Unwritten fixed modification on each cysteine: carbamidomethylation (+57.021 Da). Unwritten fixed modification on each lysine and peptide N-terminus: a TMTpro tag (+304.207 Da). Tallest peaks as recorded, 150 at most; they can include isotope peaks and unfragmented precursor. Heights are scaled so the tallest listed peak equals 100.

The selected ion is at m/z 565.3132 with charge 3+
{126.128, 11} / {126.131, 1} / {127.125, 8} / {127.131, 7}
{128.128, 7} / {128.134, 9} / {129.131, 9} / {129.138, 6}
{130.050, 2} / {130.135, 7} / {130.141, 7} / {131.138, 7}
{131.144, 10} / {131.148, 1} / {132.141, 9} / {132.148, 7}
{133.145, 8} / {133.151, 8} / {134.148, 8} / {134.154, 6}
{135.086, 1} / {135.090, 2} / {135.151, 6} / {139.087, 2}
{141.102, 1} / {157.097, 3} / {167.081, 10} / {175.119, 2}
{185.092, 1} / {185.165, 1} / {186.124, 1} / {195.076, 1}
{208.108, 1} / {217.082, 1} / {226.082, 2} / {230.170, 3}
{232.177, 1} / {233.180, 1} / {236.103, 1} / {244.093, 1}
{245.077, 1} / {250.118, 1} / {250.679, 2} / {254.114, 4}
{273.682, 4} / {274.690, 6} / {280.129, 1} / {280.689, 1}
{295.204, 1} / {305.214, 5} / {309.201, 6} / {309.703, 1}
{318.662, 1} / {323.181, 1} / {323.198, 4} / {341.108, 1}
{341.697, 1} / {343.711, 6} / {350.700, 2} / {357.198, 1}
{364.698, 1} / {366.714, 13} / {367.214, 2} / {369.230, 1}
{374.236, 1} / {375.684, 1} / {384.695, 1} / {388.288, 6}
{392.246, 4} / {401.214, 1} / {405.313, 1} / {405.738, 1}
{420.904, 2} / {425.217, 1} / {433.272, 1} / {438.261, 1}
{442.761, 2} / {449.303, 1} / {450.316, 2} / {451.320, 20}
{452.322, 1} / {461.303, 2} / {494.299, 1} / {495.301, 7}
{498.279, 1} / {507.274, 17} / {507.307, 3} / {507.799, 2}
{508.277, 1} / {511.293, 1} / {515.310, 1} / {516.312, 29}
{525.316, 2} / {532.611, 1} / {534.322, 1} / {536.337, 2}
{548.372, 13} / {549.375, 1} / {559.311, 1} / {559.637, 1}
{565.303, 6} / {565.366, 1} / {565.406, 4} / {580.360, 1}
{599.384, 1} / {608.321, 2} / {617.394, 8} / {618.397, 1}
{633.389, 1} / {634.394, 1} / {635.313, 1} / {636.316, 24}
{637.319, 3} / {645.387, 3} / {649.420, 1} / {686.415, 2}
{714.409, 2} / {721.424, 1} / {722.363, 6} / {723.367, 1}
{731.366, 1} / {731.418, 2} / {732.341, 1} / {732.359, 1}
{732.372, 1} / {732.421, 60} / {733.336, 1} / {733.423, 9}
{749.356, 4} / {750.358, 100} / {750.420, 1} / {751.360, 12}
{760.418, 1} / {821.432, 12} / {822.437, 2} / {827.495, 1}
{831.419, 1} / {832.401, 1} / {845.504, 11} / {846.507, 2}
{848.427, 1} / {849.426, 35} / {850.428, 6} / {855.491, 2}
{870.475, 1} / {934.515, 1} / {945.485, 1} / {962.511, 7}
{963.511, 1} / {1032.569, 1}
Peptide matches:
- SDENVLDS(-18.01)PK - 0.90
PTMs: dehydration on S8 | Molecular formula: C61[13C]14H122N14[15N]4O25 | Monoisotopic mass: 1692.9180 Da | Mass error: -0.1 ppm | Bond coverage: 9 of 9 | Protein's organism: Homo sapiens | Stretches of unproven order: none
Fragment assignments: tag reporter (126.128) | tag reporter (126.131) | tag reporter (127.125) | tag reporter (127.131) | tag reporter (128.128) | tag reporter (128.134) | tag reporter (129.131) | tag reporter (129.138) | tag reporter (130.135) | tag reporter (130.141) | tag reporter (131.138) | tag reporter (131.144) | tag reporter (131.148) | tag reporter (132.141) | tag reporter (132.148) | tag reporter (133.145) | tag reporter (133.151) | tag reporter (134.148) | tag reporter (134.154) | tag reporter (135.151) | int S(-18.01)P-CO (139.087) | int S(-18.01)P (167.081) | int DE-CO (217.082) | int EN-H2O (226.082) | int EN (244.093) | int DE (245.077) | y2++ (274.690) | intact tag (305.214) | y3++ (309.201) | y3++ M+1 (309.703) | y4++ (366.714) | y4++ M+1 (367.214) | b1 (392.246) | y1 (451.320) | y1 M+1 (452.322) | b2 (507.274) | b2 M+1 (508.277) | y2 (548.372) | y2 M+1 (549.375) | parent-H2O+++ (559.311) | parent-NH3+++ (559.637) | y3-H2O (599.384) | a3 (608.321) | y3 (617.394) | y3 M+1 (618.397) | b3 (636.316) | b3 M+1 (637.319) | y4-H2O (714.409) | a4 (722.363) | a4 M+1 (723.367) | y4 (732.421) | b4-NH3 (733.336) | y4 M+1 (733.423) | b4 (750.358) | b4 M+1 (751.360) | a5 (821.432) | a5 M+1 (822.437) | y5-H2O (827.495) | b5-H2O (831.419) | b5-NH3 (832.401) | y5 (845.504) | y5 M+1 (846.507) | b5 (849.426) | b5 M+1 (850.428) | a6 (934.515) | b6-NH3 (945.485) | b6 (962.511) | b6 M+1 (963.511)

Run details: The biological material was derived from Homo sapiens. SDS lysis, reduction/alkylation, methanol/chloroform precipitation, Lys-C/trypsin digestion, Fe-NTA phosphopeptide enrichment, TMTpro 18plex labelling, high-pH reversed-phase fractionation into 24 fractions, LC-MS/MS on Orbitrap Ascend. Sample details: run type: fraction series; extract: Fe-NTA phosphopeptide enrichment; fraction: 9. Peptides were generated by digestion with trypsin. The instrument in this experiment was Orbitrap Ascend; ions were fragmented by HCD.